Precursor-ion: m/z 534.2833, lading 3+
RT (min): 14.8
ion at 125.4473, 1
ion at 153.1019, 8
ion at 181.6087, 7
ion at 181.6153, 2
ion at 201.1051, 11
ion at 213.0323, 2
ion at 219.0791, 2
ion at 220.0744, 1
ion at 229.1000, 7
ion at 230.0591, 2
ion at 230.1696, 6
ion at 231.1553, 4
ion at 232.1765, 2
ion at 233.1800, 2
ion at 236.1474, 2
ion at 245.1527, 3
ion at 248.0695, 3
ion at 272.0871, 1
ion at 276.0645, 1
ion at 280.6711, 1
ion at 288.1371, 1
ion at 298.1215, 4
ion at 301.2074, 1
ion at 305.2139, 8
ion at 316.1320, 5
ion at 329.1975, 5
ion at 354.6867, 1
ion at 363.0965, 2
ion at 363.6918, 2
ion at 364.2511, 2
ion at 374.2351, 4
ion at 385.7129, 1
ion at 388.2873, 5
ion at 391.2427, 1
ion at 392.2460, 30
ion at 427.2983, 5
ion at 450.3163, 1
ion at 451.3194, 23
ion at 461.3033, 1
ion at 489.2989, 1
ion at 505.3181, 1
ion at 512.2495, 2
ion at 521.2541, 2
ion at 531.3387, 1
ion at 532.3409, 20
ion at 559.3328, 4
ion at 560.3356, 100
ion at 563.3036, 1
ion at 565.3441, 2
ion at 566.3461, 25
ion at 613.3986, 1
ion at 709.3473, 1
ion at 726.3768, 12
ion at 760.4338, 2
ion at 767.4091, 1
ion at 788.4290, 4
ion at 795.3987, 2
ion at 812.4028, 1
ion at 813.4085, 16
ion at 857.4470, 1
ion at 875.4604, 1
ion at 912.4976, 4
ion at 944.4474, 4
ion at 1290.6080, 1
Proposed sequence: (+304.21)-SPAPMSC(+57.02)DK(+304.21) [99%]
Modifications: a TMTpro tag on the N-terminus, carbamidomethylation on C7 and a TMTpro tag on K9
Elemental formula: C55[13C]14H115N13[15N]4O21S2
Matched intensity: 78%
Bonds covered: 8 of 8
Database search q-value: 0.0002
Protein's organism: Homo sapiens
Residues the ladder does not order: none
Fragment ions: 201.11 int. PM-CO, 219.08 int. MS, 220.07 int. SC(+57.02)-CO, 229.10 int. PM, 230.06 int. SC(+57.02)-H2O, 248.07 int. SC(+57.02), 276.06 int. C(+57.02)D, 298.12 int. PMS-H2O, 305.21 whole tag, 316.13 int. PMS, 354.69 y3-H2O++, 363.10 int. SC(+57.02)D, 363.69 y3++, 364.25 a1, 392.25 b1, 451.32 y1, 461.30 a2, 489.30 b2, 512.25 y6-H2O++, 521.25 y6++, 532.34 a3, 560.34 b3, 566.35 y2, 709.35 y3-NH3, 726.38 y3, 760.43 a5, 788.43 b5, 795.40 y4-H2O, 813.41 y4, 857.45 b6-H2O, 875.46 b6, 944.45 y5

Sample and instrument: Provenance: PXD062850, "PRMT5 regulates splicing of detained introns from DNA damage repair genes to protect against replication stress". The material is from Homo sapiens. Urea lysis, reduction and alkylation, chloroform-methanol precipitation, LysC/trypsin digestion, TMT labelling, basic pH reversed-phase fractionation (96 concatenated to 24, 12 analysed), LC-MS/MS on Orbitrap Eclipse. Recorded for this sample: material: Merkel cell carcinoma cells. Proteins were cut into peptides with trypsin. Instrument = Orbitrap Eclipse; fragmentation = HCD.